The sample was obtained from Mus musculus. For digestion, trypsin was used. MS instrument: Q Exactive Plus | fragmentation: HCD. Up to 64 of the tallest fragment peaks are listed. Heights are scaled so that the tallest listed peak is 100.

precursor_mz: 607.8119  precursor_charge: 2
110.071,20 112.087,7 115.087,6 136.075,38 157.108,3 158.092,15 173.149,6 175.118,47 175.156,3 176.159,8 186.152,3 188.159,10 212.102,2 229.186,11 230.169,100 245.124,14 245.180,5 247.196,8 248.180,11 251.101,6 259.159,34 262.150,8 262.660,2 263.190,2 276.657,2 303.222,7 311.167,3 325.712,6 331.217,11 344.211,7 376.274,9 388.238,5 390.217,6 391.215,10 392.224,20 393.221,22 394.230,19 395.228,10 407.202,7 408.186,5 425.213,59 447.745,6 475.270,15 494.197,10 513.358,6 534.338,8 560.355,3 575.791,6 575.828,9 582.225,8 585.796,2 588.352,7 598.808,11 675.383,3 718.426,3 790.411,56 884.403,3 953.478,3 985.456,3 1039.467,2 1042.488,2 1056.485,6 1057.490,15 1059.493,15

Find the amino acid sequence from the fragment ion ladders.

For the precursor at m/z 607.8119 in charge state 2+, the neutral mass is 1213.609 Da.

We read the y series from the C-terminus, starting from water plus a proton (19.018):
y1 175.118: +156.100 = R
y2 262.150: +87.032 = S
y3 425.213: +163.063 = Y
y 884.403: +459.190 = unidentified residues
From the last y ion up to MH+: 330.21 = T with the terminal +229.16

Beginning at a proton (1.007), read the b ions from the N-terminus:
b1 331.217: +330.210 = T with the terminal +229.16
b2 388.238: +57.021 = G
b3 475.270: +87.032 = S
b4 588.352: +113.082 = L/I
b5 675.383: +87.031 = S
b6 790.411: +115.028 = D
b7 953.478: +163.067 = Y
Between the last b ion and the whole peptide (MH+ - H2O): 243.13 = a gap that could be R + S

The matched peptide is [TMT6plex]-TGSLSDYSR, calculated mass 1213.614 Da. The steps do not tell L from I, so the letters chosen there are not shown by the ladders.

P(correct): 99%
Ions assigned:
y1: 175.118
y2: 262.150
y3: 425.213
y8: 884.403
b1: 331.217
b2: 388.238
b3: 475.270
b4: 588.352
b5: 675.383
b6: 790.411
b7: 953.478
y1-H2O: 157.108
y1-NH3: 158.092
y2-NH3: 245.124
y3-H2O: 407.202
y3-NH3: 408.186
a1: 303.222
a4: 560.355
precursor-H2O 2+: 598.808
internal YS: 251.101
imm R-NH3: 112.087
imm Y: 136.075
whole tag: 230.169